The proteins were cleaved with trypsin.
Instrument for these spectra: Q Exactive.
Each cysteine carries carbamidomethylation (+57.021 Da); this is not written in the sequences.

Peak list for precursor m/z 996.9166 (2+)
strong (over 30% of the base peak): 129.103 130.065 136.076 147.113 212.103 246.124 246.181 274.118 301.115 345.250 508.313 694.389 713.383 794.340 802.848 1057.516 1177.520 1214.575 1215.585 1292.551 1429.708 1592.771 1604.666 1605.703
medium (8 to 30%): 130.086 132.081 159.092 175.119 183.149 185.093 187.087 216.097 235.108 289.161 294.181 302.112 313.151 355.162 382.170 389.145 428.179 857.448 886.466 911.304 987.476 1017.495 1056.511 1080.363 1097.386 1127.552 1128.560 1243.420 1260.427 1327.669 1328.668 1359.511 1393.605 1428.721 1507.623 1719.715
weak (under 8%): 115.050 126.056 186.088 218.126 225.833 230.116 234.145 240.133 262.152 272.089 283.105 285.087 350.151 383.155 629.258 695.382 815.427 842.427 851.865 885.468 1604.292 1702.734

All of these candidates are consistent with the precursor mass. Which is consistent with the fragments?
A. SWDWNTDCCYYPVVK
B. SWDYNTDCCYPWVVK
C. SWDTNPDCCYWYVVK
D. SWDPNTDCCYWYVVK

D, which is SWDPNTDCCYWYVVK. Totals of matched b and y ions: 8 for A, 8 for B, 14 for C and 16 for D.

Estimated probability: 0.99
Annotation:
ion	m/z
y1	147.113
y2	246.181
y3	345.250
y4	508.313
y5	694.389
y6	857.448
y7	1017.495
y8	1177.520
y9	1292.551
y10	1393.605
y11	1507.623
y12	1604.666
y12^2	802.848
y13	1719.715
b2	274.118
b3	389.145
y1-H2O	129.103
y1-NH3	130.086
y12-NH3^2	794.340
a2	246.124
int PN	212.103
int NT	216.097
int WD	302.112
int PNT	313.151
int YW	350.151
int DPNT	428.179
immonium Y	136.076
immonium W	159.092